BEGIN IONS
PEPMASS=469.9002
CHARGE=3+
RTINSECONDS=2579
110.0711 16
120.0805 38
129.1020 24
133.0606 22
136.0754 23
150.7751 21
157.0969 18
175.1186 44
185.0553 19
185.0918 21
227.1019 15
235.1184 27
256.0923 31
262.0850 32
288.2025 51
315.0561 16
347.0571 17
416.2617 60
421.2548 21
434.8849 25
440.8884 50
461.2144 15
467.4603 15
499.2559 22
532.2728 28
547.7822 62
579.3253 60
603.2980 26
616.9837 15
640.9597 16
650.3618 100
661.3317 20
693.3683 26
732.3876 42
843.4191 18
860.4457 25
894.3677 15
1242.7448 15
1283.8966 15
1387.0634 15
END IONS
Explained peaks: imm H = 110.0711, a2 = 157.0969, y1 = 175.1186, b2 = 185.0918, y2 = 288.2025, y11+++ = 440.8884, int. PEPH = 461.2144, y8++ = 499.2559, y4 = 532.2728, y9++ = 547.7822, y10-H2O++ = 603.2980, y6 = 732.3876, y7-NH3 = 843.4191, y7 = 860.4457
First choice: SPEPHQSLDEIR [0.99]
Elemental formula: C59H94N18O22; Calculated mass: 1406.6790 Da; Error: -0.2 ppm; Intensity explained: 38%; Species: Chlamydomonas reinhardtii; Observed mass: 1406.679 Da; Order taken from the database: S7-L8, D9-E10

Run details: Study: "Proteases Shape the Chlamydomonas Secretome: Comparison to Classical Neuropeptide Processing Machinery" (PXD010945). The sample was taken from Chlamydomonas reinhardtii. Cleaved with trypsin. Instrument | Orbitrap Fusion.